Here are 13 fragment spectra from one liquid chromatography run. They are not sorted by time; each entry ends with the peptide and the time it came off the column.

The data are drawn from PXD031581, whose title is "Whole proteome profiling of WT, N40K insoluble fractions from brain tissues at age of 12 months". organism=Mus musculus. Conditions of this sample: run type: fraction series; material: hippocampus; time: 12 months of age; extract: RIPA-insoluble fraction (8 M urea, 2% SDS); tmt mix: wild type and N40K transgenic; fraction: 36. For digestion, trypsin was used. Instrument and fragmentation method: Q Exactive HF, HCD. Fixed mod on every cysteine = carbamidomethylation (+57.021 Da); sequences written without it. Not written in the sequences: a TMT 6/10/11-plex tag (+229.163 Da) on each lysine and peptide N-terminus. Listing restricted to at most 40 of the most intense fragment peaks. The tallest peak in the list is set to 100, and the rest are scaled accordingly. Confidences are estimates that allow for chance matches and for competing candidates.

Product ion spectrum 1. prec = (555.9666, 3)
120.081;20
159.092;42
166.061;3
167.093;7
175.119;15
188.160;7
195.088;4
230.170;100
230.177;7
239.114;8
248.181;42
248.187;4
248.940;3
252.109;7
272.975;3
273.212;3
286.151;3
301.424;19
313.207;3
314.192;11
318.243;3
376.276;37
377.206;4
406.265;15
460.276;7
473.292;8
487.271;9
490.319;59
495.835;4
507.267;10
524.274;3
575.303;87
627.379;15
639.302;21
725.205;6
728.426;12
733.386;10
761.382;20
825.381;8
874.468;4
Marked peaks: 120.081 F immonium; 159.092 W immonium; 230.170 tag ion; 314.192 y(3)(2+); 376.276 y(1); 377.206 b(1); 460.276 b(2)-CH4SO; 473.292 y(2)-NH3; 490.319 y(2); 524.274 b(2); 575.303 b(3)-CH4SO; 627.379 y(3); 639.302 b(3); 728.426 y(4); 761.382 b(4)-CH4SO; 825.381 b(4); 874.468 b(5)-CH4SO
Candidates: {"M[Oxidation]FDWITHNK": "high"}
Recorded at 49.3 min

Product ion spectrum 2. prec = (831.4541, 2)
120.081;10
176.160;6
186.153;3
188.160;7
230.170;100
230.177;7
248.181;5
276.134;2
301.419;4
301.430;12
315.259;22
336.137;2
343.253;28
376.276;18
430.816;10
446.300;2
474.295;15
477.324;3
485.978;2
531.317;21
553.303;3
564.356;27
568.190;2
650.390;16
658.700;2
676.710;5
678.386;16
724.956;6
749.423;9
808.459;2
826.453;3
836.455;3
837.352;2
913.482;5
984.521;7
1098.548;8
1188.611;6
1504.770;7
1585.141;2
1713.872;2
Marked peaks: 120.081 F immonium; 230.170 tag ion; 276.134 internal GFA; 315.259 a(1); 336.137 internal MGF; 343.253 b(1); 376.276 y(1); 446.300 a(2); 474.295 b(2); 477.324 y(2); 531.317 b(3); 564.356 y(3); 650.390 a(4); 678.386 b(4); 749.423 b(5); 808.459 a(6); 826.453 y(5); 836.455 b(6); 913.482 y(6); 984.521 y(7); 1098.548 b(8); 1188.611 y(9)
Candidates: {"LMGFASFDSTK": "high"}
Recorded at 74.6 min

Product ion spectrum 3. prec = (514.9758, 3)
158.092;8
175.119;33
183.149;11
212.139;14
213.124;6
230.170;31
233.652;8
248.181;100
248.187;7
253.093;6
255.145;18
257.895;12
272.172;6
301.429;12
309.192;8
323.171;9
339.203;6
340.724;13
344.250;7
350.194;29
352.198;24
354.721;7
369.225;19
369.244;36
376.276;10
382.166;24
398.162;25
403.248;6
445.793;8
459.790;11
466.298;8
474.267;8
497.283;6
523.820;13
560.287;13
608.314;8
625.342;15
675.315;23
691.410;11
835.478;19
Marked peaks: 158.092 y(1)-NH3; 175.119 y(1); 230.170 tag ion; 233.652 b(2)-NH3(2+); 255.145 y(2)-NH3; 272.172 y(2); 323.171 internal PPQ; 339.203 internal QPI; 352.198 y(3)-NH3; 354.721 b(4)(2+); 369.225 y(3); 403.248 b(5)(2+); 459.790 b(6)(2+); 466.298 b(2)-NH3; 497.283 y(4); 523.820 b(7)(2+); 608.314 y(5)-NH3; 625.342 y(5); 691.410 b(4)-NH3; 835.478 y(7)
Candidates: {"RPPQPIQQPPR": "high"}
Recorded at 24.9 min

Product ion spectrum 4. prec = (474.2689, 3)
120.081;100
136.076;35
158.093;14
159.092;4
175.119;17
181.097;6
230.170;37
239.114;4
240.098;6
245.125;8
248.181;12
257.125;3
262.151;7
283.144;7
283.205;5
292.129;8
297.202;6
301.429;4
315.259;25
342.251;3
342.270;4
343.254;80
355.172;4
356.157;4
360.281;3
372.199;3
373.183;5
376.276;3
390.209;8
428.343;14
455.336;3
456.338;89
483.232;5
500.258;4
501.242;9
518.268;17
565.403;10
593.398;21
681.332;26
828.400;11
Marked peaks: 120.081 F immonium; 136.076 Y immonium; 158.093 y(1)-NH3; 175.119 y(1); 230.170 tag ion; 245.125 y(2)-NH3; 257.125 internal QQ; 262.151 y(2); 292.129 internal YQ; 297.202 b(3)(2+); 315.259 a(1); 343.254 b(1); 372.199 y(3)-H2O; 373.183 y(3)-NH3; 390.209 y(3); 428.343 a(2); 456.338 b(2); 483.232 y(7)(2+); 500.258 y(4)-H2O; 501.242 y(4)-NH3; 518.268 y(4); 565.403 a(3); 593.398 b(3); 681.332 y(5); 828.400 y(6)
Candidates: {"LLHFYQQSR": "high"}
Recorded at 42.6 min

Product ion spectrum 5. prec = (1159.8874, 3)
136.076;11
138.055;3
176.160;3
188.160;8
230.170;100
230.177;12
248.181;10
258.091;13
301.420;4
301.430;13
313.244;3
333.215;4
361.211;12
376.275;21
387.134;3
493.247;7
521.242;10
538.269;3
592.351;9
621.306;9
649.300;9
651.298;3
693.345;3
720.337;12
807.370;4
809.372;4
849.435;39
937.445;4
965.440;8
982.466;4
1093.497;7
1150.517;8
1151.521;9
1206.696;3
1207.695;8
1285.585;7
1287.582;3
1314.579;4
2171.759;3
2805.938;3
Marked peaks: 136.076 Y immonium; 230.170 tag ion; 258.091 internal PC; 333.215 a(1); 361.211 b(1); 376.275 y(1); 387.134 internal PCE; 493.247 a(2); 521.242 b(2); 592.351 y(3); 621.306 a(3); 649.300 b(3); 720.337 b(4); 807.370 b(5); 849.435 y(5); 937.445 a(7); 965.440 b(7); 1093.497 b(8); 1150.517 b(9); 1151.521 b(9) iso1; 1206.696 y(6)
Candidates: {"MCQASGTQGYPCEGTGEEVKPCSEK": "high"}
Recorded at 38.0 min

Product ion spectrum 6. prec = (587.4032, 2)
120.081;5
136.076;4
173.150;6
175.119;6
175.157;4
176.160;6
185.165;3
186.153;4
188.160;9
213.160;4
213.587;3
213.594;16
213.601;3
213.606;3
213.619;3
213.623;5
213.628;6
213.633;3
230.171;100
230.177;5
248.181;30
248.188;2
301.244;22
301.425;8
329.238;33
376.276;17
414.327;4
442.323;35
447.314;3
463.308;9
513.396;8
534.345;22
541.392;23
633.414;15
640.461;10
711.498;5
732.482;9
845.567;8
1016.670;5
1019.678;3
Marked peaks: 185.165 internal LV-CO; 213.160 internal LV; 230.171 tag ion; 301.244 a(1); 329.238 b(1); 376.276 y(1); 414.327 a(2); 442.323 b(2); 463.308 y(2); 513.396 a(3); 534.345 y(3); 541.392 b(3); 633.414 y(4); 640.461 b(4); 711.498 b(5); 732.482 y(5); 845.567 y(6)
Candidates: {"VLVVASK": "fairly high"}
Recorded at 46.8 min

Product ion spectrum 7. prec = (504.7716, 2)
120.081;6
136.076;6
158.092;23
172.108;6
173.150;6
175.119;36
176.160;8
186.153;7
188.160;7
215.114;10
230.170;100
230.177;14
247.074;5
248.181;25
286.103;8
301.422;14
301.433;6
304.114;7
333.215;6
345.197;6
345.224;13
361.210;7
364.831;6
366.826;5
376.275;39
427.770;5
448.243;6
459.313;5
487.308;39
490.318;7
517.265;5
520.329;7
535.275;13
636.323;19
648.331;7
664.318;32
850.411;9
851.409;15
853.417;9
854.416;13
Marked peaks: 158.092 y(1)-NH3; 175.119 y(1); 215.114 y(2)-NH3; 230.170 tag ion; 286.103 internal SSE-H2O; 304.114 internal SSE; 333.215 a(1); 345.224 y(3); 361.210 b(1); 448.243 b(2); 517.265 b(3)-H2O; 535.275 b(3); 636.323 a(4); 648.331 y(6); 664.318 b(4)
Candidates: {"MSSEIGR": "fairly high"}
Recorded at 23.7 min

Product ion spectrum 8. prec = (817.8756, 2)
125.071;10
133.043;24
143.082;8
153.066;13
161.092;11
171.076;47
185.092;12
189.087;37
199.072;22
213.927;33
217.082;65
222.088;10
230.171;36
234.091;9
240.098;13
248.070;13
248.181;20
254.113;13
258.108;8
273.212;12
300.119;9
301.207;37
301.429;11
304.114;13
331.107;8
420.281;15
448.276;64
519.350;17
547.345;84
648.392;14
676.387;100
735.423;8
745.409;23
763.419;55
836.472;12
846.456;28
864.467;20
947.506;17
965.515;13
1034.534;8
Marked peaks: 133.043 C(cam) immonium; 161.092 internal ST-CO; 171.076 internal ST-H2O; 189.087 internal ST; 217.082 y(2)-H2O; 230.171 tag ion; 248.070 internal SC; 273.212 a(1); 301.207 b(1); 304.114 y(3)-H2O; 420.281 a(2); 448.276 b(2); 519.350 a(3); 547.345 b(3); 648.392 a(4); 676.387 b(4); 735.423 a(5); 745.409 b(5)-H2O; 763.419 b(5); 836.472 a(6); 846.456 b(6)-H2O; 864.467 b(6); 947.506 b(7)-H2O; 965.515 b(7); 1034.534 b(8)-H2O
Candidates: {"AFVESTTSCTSES": "high"}
Recorded at 34.7 min

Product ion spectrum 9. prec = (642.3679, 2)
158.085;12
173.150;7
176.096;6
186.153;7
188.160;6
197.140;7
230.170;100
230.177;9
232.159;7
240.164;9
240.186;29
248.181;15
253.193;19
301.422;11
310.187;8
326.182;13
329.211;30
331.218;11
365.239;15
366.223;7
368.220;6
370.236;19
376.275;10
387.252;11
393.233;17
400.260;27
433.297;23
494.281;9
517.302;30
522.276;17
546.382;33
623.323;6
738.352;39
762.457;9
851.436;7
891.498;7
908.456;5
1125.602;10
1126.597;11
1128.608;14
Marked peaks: 230.170 tag ion; 365.239 a(1); 376.275 y(1); 393.233 b(1); 433.297 y(2); 494.281 a(2); 522.276 b(2); 546.382 y(3); 623.323 b(3); 738.352 b(4); 762.457 y(5); 851.436 b(5); 891.498 y(6); 908.456 b(6)
Candidates: {"YETDLGK": "high"}
Recorded at 35.6 min

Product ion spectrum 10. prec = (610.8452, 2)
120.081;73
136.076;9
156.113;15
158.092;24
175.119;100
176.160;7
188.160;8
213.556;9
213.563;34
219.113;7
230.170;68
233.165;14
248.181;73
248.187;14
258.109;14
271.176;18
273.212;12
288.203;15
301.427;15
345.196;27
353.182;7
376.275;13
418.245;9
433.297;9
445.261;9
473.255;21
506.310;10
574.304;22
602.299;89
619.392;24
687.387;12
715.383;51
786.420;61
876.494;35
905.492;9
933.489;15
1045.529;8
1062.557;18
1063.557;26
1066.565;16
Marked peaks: 120.081 F immonium; 158.092 y(1)-NH3; 175.119 y(1); 219.113 internal AF; 230.170 tag ion; 258.109 internal QE; 271.176 y(2)-NH3; 288.203 y(2); 345.196 b(1); 418.245 y(3)-NH3; 445.261 a(2); 473.255 b(2); 506.310 y(4); 574.304 a(3); 602.299 b(3); 619.392 y(5); 687.387 a(4); 715.383 b(4); 786.420 b(5); 876.494 y(7); 905.492 a(6); 933.489 b(6)
Candidates: {"DQEIAFLR": "high"}
Recorded at 49.0 min

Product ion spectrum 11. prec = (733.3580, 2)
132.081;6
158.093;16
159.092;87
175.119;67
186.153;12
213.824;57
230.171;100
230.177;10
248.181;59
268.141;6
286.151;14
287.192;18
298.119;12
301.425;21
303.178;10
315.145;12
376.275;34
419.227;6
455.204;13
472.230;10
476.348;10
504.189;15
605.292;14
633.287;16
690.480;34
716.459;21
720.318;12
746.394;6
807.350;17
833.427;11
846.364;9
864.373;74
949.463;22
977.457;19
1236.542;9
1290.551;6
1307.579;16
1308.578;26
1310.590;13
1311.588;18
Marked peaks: 158.093 y(1)-NH3; 159.092 W immonium; 175.119 y(1); 230.171 tag ion; 286.151 y(2)-NH3; 287.192 b(1); 303.178 y(2); 315.145 internal WQ; 419.227 a(2); 472.230 y(3)-NH3; 605.292 a(4); 633.287 b(4); 720.318 b(5); 746.394 y(6); 807.350 b(6); 833.427 y(7); 846.364 b(7)-H2O; 864.373 b(7); 949.463 a(8); 977.457 b(8)
Candidates: {"GCGESSGIWQR": "high"}
Recorded at 30.3 min

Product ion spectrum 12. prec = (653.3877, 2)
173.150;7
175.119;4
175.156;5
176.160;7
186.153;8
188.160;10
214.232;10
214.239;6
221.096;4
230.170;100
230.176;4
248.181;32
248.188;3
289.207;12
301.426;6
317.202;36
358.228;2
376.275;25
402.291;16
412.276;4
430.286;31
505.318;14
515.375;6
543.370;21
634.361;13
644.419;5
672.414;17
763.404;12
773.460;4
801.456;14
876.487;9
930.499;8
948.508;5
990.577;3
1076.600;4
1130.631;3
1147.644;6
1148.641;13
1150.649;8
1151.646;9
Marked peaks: 230.170 tag ion; 289.207 a(1); 317.202 b(1); 376.275 y(1); 402.291 a(2); 412.276 b(2)-H2O; 430.286 b(2); 505.318 y(2); 515.375 a(3); 543.370 b(3); 634.361 y(3); 644.419 a(4); 672.414 b(4); 763.404 y(4); 773.460 a(5); 801.456 b(5); 876.487 y(5); 930.499 b(6)
Candidates: {"SLLEEEK": "high"}
Recorded at 39.9 min

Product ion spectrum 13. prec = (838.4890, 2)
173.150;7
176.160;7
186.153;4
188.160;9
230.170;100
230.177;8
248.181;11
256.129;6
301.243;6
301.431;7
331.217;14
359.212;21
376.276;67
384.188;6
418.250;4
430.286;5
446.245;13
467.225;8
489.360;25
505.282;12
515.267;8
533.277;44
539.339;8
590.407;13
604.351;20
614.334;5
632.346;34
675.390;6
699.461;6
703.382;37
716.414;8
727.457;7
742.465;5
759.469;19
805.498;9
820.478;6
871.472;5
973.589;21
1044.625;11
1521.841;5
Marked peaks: 230.170 tag ion; 256.129 internal PAS; 331.217 a(1); 359.212 b(1); 376.276 y(1); 384.188 internal PASQ; 418.250 a(2); 446.245 b(2); 489.360 y(2); 505.282 a(3); 515.267 b(3)-H2O; 533.277 b(3); 590.407 y(3); 604.351 a(4); 614.334 b(4)-H2O; 632.346 b(4); 675.390 a(5); 703.382 b(5); 805.498 y(5); 871.472 b(7); 973.589 y(7); 1044.625 y(8)
Candidates: {"ESSVAPASQTIK": "high"}
Recorded at 33.4 min